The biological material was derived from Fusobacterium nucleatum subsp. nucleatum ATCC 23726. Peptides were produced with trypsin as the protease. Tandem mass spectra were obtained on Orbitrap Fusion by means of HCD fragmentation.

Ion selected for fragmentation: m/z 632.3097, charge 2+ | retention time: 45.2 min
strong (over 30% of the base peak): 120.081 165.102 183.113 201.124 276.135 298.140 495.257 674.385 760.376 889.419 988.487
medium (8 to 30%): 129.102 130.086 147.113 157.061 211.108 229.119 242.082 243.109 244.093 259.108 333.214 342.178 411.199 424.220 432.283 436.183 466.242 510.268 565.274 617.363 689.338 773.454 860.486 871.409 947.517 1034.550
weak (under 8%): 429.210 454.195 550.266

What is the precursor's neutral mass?
1262.605 Da, the result of (m/z minus 1.00728) times 2.

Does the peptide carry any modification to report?
The answer is no.

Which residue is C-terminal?
Lysine, symbol K.

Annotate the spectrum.
ion	m/z
y1+	147.113
y4+	424.220
y5+	495.257
y7+	689.338
y8+	760.376
y9+	889.419
y10+	988.487
b2+	276.135
y1-H2O+	129.102
y1-NH3+	130.086
y9-H2O+	871.409
y11-NH3++	550.266
b2-NH3+	259.108
imm(F)	120.081

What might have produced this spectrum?
FQVEAGHAGGYK
Estimated probability: 99%
Runners-up: n/a
Another precursor seems to contribute: EVSSSVGGGAVSVK, 2+, precursor 631.83. Ions: b2+ 229.119, y3+ 333.214, y4+ 432.283, y7+ 617.363, y8+ 674.385, y9+ 773.454, y10+ 860.486, y11+ 947.517, y12+ 1034.550